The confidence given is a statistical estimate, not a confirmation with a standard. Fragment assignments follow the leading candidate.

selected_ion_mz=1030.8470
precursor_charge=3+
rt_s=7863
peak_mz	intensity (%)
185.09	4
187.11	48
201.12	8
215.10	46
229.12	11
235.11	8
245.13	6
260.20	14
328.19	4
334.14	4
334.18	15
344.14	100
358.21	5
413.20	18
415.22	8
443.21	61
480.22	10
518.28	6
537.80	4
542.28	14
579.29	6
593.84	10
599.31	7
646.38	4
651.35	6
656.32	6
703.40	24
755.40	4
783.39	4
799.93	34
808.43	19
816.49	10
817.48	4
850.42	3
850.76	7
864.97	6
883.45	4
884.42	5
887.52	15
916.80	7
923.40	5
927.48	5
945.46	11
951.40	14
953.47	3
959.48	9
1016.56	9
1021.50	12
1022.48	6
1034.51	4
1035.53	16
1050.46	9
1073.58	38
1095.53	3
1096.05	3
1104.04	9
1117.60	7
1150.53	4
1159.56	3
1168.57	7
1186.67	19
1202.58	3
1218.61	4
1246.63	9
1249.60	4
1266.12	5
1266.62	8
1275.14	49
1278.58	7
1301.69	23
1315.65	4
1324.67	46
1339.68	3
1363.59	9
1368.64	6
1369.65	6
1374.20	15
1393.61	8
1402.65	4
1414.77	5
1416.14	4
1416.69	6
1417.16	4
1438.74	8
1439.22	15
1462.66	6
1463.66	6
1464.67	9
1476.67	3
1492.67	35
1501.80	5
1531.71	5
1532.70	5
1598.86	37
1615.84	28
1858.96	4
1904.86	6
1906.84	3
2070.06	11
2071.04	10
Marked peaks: 260.20 y_2+ | 518.28 y_4+ | 646.38 y_5+ | 703.40 y_6+ | 816.49 y_7+ | 887.52 y_8+ | 1016.56 y_9+ | 1073.58 y_10+ | 1186.67 y_11+ | 593.84 y_11++ | 1301.69 y_12+ | 651.35 y_12++ | 1414.77 y_13+ | 1501.80 y_14+ | 1598.86 y_15+ | 799.93 y_15++ | 2070.06 y_19+ | 1035.53 y_19++ | 1104.04 y_20++ | 1168.57 y_21++ | 1246.63 y_23++ | 1275.14 y_24++ | 1324.67 y_25++ | 1374.20 y_26++ | 1438.74 y_27++ | 959.48 y_27+++ | 215.10 b_2+ | 344.14 b_3+ | 443.21 b_4+ | 542.28 b_5+ | 599.31 b_6+ | 656.32 b_7+ | 755.40 b_8+ | 884.42 b_9+ | 1021.50 b_10+ | 1393.61 b_13+ | 1492.67 b_14+ | 1904.86 b_18+ | 1095.53 y_20-NH3++ | 1159.56 y_21-H2O++ | 1266.12 y_24-H2O++ | 1266.62 y_24-NH3++ | 1315.65 y_25-H2O++ | 187.11 a_2+ | 415.22 a_4+ | 185.09 PS internal | 201.12 SI internal | 229.12 VE internal | 328.19 VEV internal | 413.20 PSID internal
Best candidate: DVEVVGGVEHPDC[Carbamidomethyl]VPSIDLGEALGKEELK
Probability correct: 99%
Modifications: carbamidomethylation on C13 | Elemental formula: C133H216N34O48S | Backbone bonds with an ion: 23 of 28 | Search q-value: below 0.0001 | Protein match: 4-hydroxy-tetrahydrodipicolinate reductase (dapB, O67061) | Stretches of unproven order: D1-V2, P11-C13, L28-K29

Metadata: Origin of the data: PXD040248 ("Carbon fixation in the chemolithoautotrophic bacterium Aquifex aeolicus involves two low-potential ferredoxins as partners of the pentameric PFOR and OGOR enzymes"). The sample material stems from Aquifex aeolicus. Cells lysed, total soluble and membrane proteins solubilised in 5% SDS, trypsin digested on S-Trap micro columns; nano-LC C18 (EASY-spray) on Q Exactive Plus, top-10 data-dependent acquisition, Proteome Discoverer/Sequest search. The sample: strain: VF5; material: cells; medium: SME mineral medium with thiosulfate under H2/CO2; time: late exponential phase; extract: total protein extract (5% SDS), S-Trap digestion. Proteins were subjected to digestion with trypsin. Which fragmentation method? HCD.